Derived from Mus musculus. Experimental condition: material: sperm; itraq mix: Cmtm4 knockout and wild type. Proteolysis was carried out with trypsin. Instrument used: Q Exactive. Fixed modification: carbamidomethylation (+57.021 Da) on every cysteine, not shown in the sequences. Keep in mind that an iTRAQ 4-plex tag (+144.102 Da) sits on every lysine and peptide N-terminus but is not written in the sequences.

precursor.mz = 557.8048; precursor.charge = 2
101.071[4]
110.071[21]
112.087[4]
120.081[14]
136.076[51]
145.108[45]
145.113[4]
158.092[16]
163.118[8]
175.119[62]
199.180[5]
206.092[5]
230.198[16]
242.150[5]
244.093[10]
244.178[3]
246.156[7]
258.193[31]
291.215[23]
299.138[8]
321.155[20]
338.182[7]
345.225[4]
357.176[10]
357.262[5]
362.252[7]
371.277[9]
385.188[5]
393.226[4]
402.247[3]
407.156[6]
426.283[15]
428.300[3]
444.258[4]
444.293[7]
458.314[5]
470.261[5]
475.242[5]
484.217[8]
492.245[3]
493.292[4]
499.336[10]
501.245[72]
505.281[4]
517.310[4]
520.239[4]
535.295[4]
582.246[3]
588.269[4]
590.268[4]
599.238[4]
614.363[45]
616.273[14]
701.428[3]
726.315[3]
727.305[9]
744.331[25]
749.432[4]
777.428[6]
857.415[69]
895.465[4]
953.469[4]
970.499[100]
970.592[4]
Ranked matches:
1. LLQDYYR (near certain, 99%)
Bonds covered: 6 of 6
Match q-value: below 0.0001
Taxon: Mus musculus
Neutral mass: 1113.595 Da
Annotation: 101.071 [imm. Q] | 112.087 [imm. R-NH3] | 136.076 [imm. Y] | 145.108 [cleaved tag] | 158.092 [y1-NH3] | 175.119 [y1] | 230.198 [a1] | 242.150 [internal LQ] | 244.093 [internal QD] | 258.193 [b1] | 321.155 [y2-NH3] | 338.182 [y2] | 357.176 [internal LQD] | 371.277 [b2] | 407.156 [internal QDY] | 484.217 [y3-NH3] | 499.336 [b3] | 501.245 [y3] | 520.239 [internal LQDY] | 614.363 [b4] | 616.273 [y4] | 726.315 [y5-H2O] | 727.305 [y5-NH3] | 744.331 [y5] | 749.432 [a5] | 777.428 [b5] | 857.415 [y6]